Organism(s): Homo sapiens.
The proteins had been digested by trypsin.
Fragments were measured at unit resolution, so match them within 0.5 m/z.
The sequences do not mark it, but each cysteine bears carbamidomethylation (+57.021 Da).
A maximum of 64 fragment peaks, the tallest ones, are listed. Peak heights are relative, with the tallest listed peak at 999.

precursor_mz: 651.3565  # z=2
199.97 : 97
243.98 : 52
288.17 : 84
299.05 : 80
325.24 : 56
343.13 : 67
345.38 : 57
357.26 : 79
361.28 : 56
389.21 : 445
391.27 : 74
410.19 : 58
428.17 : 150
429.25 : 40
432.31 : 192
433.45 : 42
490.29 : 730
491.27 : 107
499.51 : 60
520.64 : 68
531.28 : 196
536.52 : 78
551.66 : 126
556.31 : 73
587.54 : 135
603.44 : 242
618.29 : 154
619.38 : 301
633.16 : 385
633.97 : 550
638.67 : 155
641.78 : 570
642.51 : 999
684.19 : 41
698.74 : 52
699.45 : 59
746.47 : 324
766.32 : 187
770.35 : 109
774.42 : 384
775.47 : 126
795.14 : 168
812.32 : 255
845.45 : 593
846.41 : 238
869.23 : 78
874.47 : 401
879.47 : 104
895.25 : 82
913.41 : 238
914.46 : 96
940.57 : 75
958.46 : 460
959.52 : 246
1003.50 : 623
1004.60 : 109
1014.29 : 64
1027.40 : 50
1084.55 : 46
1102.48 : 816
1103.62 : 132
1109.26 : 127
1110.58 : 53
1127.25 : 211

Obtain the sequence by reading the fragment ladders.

For precursor m/z 651.3565 and charge 2+: neutral mass 1300.698 Da.

y ions: C-terminus first, starting mass water plus a proton (19.018):
y2 288.17: +269.15 = a gap that could be L/I + R
y3 389.21: +101.04 = T
y4 490.29: +101.08 = T
y5 603.44: +113.15 = L/I
y? 746.47: +143.03 = a stretch that the mass alone does not identify
y? 874.47: +128.00 = K/Q
y? 1003.50: +129.03 = E
y? 1102.48: +98.98 = V
Remainder from the last y ion to MH+: 199.23 = a gap that could be A + K/Q

With a proton (1.007) as the starting point, the b ladder from the N-terminus reads:
b2 199.97: +198.96 = a gap that could be A + K/Q
b3 299.05: +99.08 = V
b4 428.17: +129.12 = E
b5 556.31: +128.14 = K/Q
b? 699.45: +143.14 = a stretch that the mass alone does not identify
b? 812.32: +112.87 = L/I
b? 913.41: +101.09 = T
What remains between the final b ion and the whole peptide (MH+, less water)? 370.29 = a stretch that the mass alone does not identify

Together the steps give <198.96>VE(K/Q)<143.14>LTT<269.15>, with each open stretch written as its mass. I and L are not distinguished.

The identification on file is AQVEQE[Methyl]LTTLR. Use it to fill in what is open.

- AQ: calculated 199.096, observed 198.96
- E[Methyl]: calculated 143.058, observed 143.14
- LR: calculated 269.185, observed 269.15
Total: 1300.699 Da calculated, 1300.698 Da from the precursor.

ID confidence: strong
Assigned peaks: {"642.51": "parent-H2O++", "1102.48": "y9+", "490.29": "y4+", "1003.50": "y8+", "389.21": "y3+", "874.47": "y7+", "746.47": "y6+", "812.32": "b7+", "603.44": "y5+", "913.41": "b8+", "428.17": "b4+", "1103.62": "y9+ isotope", "1004.60": "y8+ isotope", "491.27": "y4+ isotope", "199.97": "b2+", "914.46": "b8+ isotope", "288.17": "y2+", "299.05": "b3+", "556.31": "b5+", "699.45": "b6+", "410.19": "b4-H2O+", "1110.58": "b10-NH3+", "1084.55": "y9-H2O+", "429.25": "b4+ isotope"}